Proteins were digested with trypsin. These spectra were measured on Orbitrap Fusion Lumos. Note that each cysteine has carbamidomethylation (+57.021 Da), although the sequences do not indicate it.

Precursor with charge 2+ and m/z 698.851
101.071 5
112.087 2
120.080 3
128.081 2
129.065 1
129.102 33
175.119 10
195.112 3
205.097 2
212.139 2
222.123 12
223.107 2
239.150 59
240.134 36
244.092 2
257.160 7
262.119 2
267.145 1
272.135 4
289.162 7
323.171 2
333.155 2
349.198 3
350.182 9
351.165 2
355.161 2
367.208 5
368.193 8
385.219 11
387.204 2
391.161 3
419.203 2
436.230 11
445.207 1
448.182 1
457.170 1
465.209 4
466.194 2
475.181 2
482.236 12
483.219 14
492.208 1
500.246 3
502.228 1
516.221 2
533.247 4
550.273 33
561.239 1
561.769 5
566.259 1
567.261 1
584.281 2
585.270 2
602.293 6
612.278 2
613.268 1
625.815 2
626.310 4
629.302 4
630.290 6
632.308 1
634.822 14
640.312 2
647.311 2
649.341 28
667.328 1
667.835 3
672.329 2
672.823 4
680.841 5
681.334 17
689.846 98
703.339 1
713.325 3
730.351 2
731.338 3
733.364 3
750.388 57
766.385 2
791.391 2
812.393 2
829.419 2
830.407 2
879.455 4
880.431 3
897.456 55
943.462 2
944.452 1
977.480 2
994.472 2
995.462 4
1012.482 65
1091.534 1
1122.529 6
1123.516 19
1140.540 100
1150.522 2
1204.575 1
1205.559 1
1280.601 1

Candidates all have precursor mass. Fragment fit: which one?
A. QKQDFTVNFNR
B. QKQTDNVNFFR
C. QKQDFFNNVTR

Selected: A, QKQDFTVNFNR.

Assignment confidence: 0.99
Peak identities:
- y9, 1140.540
- p-H2O²⁺, 689.846
- y8, 1012.482
- b2-H2O, 239.150
- y6, 750.388
- y7, 897.456
- b2-NH3, 240.134
- y4, 550.273
- y5, 649.341
- y9-NH3, 1123.516
- y10²⁺, 634.822
- b4-NH3, 483.219
- b4-H2O, 482.236
- b3, 385.219
- y3, 436.230
- y1, 175.119
- b3-NH3, 368.193
- y2, 289.162
- b2, 257.160
- y9-H2O, 1122.529
- b5-NH3, 630.290
- a1, 101.071
- y9-H2O²⁺, 561.769
- b3-H2O, 367.208
- y4-NH3, 533.247
- y8-NH3, 995.462
- y2-NH3, 272.135
- y10-NH3²⁺, 626.310
- b5-H2O, 629.302
- y7-NH3, 880.431
- y6-NH3, 733.364
- immonium F, 120.080
- b4, 500.246
- b6-NH3, 731.338
- internal-QDF, 391.161
- b7-H2O, 829.419
- internal-QD, 244.092
- y8-H2O, 994.472
- b7-NH3, 830.407
- b5, 647.311
- internal-NF, 262.119
- b6-H2O, 730.351
- y3-NH3, 419.203
- b8-H2O, 943.462
- immonium R-NH3, 112.087
- y10-H2O²⁺, 625.815
- internal-QDFT, 492.208
- b8-NH3, 944.452
- y5-NH3, 632.308
- b10-H2O, 1204.575
- b10-NH3, 1205.559